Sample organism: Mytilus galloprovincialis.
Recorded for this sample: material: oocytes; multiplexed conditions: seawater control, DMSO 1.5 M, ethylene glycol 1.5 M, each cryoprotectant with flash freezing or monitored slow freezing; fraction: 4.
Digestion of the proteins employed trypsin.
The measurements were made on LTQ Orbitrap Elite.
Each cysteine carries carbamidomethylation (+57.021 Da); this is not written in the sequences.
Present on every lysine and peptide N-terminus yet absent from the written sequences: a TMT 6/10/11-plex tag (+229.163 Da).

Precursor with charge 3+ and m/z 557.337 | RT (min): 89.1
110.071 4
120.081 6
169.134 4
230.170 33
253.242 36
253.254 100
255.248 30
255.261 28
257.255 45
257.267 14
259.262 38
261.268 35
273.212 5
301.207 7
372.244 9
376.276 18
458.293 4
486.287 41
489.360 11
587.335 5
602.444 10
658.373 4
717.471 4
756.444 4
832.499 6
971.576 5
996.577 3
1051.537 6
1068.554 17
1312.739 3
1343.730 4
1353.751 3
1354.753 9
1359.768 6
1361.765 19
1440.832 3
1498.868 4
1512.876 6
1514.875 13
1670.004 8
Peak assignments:
376.28	y1 +K
489.36	y2 +I
602.44	y3 +L
717.47	y4 +D
832.50	y5 +D
301.21	b1 +A
372.24	b2 +A
486.29	b3 +N
1068.55	b8
971.58	y6-NH3
1051.54	b8-NH3
273.21	a1
458.29	a3
1670.00	precursor
230.17	cleaved tag
Interpretation: AANPVRDDLIK
Est. probability: 99%
Cleavages seen: 8 of 10; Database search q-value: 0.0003; Residues whose order the peaks leave open: P4-R6